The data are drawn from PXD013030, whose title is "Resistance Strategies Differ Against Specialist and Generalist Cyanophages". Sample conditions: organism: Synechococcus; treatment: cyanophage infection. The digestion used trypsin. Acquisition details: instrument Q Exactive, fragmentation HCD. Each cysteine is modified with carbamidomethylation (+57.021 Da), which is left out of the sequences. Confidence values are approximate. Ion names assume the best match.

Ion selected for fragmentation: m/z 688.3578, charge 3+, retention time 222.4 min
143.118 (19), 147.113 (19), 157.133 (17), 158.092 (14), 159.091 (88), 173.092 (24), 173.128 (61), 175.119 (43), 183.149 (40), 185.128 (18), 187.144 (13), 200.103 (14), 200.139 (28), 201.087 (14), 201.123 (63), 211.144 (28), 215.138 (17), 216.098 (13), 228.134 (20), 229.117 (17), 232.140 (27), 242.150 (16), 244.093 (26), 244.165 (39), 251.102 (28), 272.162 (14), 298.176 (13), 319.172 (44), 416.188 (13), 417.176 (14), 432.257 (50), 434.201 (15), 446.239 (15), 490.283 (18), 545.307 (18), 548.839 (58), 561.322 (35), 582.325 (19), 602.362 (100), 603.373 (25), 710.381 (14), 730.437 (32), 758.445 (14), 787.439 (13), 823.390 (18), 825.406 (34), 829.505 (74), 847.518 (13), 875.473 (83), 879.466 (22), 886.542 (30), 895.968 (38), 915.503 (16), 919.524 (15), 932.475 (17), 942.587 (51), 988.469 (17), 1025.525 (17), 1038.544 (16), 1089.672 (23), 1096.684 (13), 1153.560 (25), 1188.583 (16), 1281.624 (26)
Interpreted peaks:
* 175.119 = y1
* 232.140 = y2
* 319.172 = y3
* 432.257 = y4
* 602.362 = y6
* 875.473 = y8
* 1038.544 = y9
* 1153.560 = y10
* 1281.624 = y11
* 201.123 = b2
* 298.176 = b3
* 582.325 = b6
* 1025.525 = b10
* 1188.583 = b11
* 158.092 = y1-NH3
* 173.128 = a2
* 159.091 = imm. W
Candidate sequences: {"VTPIGNTVQDYWSGLISGR": 0.99}
PTMs: none
Elemental formula: C92H143N25O29
Calculated monoisotopic mass: 2062.0484 Da
Share of listed intensity explained: 39%